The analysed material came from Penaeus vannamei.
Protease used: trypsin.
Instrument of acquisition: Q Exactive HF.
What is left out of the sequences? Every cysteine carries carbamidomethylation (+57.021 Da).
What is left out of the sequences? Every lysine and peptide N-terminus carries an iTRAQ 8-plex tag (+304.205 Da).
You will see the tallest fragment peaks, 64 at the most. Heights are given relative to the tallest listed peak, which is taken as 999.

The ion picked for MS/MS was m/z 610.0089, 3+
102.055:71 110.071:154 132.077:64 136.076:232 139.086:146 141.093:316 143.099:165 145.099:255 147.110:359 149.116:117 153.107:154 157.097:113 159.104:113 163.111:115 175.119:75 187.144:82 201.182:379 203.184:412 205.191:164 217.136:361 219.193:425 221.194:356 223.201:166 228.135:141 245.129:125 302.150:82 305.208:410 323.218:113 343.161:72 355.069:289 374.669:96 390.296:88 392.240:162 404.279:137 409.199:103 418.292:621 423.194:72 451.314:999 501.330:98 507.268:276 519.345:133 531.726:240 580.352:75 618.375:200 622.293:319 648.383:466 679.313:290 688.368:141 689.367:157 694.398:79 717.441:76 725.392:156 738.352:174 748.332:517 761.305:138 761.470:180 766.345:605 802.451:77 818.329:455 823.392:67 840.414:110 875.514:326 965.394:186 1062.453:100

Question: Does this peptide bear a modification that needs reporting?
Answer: Negative.

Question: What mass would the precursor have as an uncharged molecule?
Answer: By the relation M = (m/z − 1.00728) × 3, M is 1827.005 Da.

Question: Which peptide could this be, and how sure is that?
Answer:
1. ITELNLDNCK (secure)

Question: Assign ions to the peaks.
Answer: {"102.055": "Imm-E", "343.161": "NLD internal", "390.296": "a1", "418.292": "b1", "451.314": "y1", "501.330": "b2-H2O", "519.345": "b2", "648.383": "b3", "725.392": "y3", "761.470": "b4", "823.392": "y4-NH3", "840.414": "y4", "875.514": "b5"}

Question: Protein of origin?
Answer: Mapmodulin-like protein (C7M84_022401, A0A3R7PEY2), residues 66 to 75.

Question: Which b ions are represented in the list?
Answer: b1, b2, b3, b4 and b5.

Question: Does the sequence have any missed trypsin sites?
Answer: Zero missed sites.

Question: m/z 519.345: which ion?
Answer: Assignment for m/z 519.345: b2, i.e. the first 2 residues (IT), charge 1+.